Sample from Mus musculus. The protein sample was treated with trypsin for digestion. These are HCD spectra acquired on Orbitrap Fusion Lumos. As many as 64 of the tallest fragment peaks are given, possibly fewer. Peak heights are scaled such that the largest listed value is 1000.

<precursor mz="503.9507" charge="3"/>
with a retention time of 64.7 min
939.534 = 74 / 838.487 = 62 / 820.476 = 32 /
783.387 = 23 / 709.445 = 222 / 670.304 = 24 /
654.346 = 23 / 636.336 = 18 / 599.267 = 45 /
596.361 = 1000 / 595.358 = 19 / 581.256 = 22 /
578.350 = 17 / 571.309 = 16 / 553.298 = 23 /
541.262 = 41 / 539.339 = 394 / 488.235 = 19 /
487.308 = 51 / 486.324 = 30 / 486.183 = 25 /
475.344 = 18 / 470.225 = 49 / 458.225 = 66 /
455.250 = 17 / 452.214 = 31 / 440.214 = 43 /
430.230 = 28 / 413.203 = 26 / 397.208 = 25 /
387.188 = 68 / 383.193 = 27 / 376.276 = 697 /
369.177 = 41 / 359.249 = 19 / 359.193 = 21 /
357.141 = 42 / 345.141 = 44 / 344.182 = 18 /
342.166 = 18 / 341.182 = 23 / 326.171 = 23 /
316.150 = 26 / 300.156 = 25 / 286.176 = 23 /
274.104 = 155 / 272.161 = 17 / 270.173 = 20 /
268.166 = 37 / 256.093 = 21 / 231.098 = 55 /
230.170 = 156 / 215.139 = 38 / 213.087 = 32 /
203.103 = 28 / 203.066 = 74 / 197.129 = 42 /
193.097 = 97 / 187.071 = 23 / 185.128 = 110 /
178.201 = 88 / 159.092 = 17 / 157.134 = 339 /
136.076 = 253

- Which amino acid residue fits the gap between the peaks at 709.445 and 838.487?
  Gap: 129.042 | Match: glutamate (E) | Residue mass: 129.043

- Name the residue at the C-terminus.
  K = lysine.

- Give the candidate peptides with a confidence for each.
  ALSDALTELGYK(+229.16) (prob. 99%)

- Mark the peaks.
  y1 = 376.276, y2 = 539.339, y2++ = 270.173, y3 = 596.361, y4 = 709.445, y5 = 838.487, y6 = 939.534, b2 = 185.128, b3 = 272.161, b4 = 387.188, b5 = 458.225, b6 = 571.309, y1-NH3 = 359.249, y3-H2O = 578.350, y5-H2O = 820.476, b4-H2O = 369.177, b5-H2O = 440.214, b6-H2O = 553.298, b7-H2O = 654.346, b8-H2O = 783.387, a2 = 157.134, a4 = 359.193, a5 = 430.230, int(DA) = 187.071, int(LT-H2O) = 197.129, int(SD) = 203.066, int(TE-CO) = 203.103, int(TE-H2O) = 213.087, int(LT) = 215.139, int(TE) = 231.098, int(SDA-H2O) = 256.093, int(ALT-H2O) = 268.166, int(SDA) = 274.104, int(ALT) = 286.176, int(DAL) = 300.156, int(LSD) = 316.150, int(LTE-H2O) = 326.171, int(LTE) = 344.182, imm. Y = 136.076, cleaved tag = 230.170

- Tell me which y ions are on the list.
  y1, y2, y3, y4, y5 and y6.

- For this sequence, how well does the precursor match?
  The computed m/z is 503.9502; the error is therefore +0.9 ppm.

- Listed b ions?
  b2, b3, b4, b5 and b6.